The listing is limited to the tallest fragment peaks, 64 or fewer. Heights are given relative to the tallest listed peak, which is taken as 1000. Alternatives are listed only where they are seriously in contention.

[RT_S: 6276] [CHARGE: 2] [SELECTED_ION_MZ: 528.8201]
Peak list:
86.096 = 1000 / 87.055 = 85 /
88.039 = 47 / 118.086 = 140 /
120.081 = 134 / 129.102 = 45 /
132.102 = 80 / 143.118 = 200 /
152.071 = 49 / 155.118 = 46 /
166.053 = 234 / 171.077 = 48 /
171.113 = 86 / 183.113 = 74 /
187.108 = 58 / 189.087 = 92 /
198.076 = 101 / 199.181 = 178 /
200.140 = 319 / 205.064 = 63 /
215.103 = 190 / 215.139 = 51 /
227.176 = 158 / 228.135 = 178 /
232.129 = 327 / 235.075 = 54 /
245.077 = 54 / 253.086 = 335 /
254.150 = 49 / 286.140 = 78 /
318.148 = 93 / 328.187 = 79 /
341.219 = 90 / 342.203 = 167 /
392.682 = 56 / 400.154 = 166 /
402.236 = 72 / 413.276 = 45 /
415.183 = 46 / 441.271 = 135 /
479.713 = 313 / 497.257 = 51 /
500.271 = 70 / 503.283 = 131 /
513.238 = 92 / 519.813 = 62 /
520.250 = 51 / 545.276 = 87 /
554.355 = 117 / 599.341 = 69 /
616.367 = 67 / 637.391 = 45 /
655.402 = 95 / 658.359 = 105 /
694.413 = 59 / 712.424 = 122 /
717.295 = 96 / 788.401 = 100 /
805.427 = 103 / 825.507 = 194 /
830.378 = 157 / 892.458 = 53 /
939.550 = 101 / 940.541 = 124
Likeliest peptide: ILDVLTGINV, 0.99
PTMs: none
Chemical formula: C48H85N11O15
Monoisotopic mass: 1055.6227 Da
Precursor error: +2.8 ppm
Backbone bonds with an ion: 8 of 9
Source protein: DNA topoisomerase 2-binding protein 1 (TOPBP1, Q92547)
Position in protein: 1356-1365
Precursor neutral mass: 1055.626 Da
Fragment matches: 86.096 imm. L/I, 87.055 imm. N, 88.039 imm. D, 118.086 y1+, 143.118 GI-CO internal, 171.113 GI internal, 199.181 a2+, 200.140 IN-CO internal, 215.103 y2-NH3+, 215.139 LT internal, 227.176 b2+, 228.135 IN internal, 232.129 y2+, 328.187 y3-NH3+, 342.203 b3+, 402.236 y4+, 413.276 a4+, 441.271 b4+, 503.283 y5+, 519.813 precursor-H2O++, 554.355 b5+, 599.341 y6-NH3+, 616.367 y6+, 637.391 b6-H2O+, 655.402 b6+, 694.413 b7-H2O+, 712.424 b7+, 825.507 b8+, 939.550 b9+

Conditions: The sample material stems from Homo sapiens. Sample conditions: run type: fraction series; strain: SK-N-MC expressing HLA-A*02:01; material: cells; health: Ewing sarcoma; treatment: interferon gamma; dose: 100 IU/mL; time: 24 h; extract: HLA class I peptides (bb7.2 immunoprecipitation); fraction: 3. The analysis was done without digesting the sample with a protease. Run on Orbitrap Fusion, fragmented with HCD.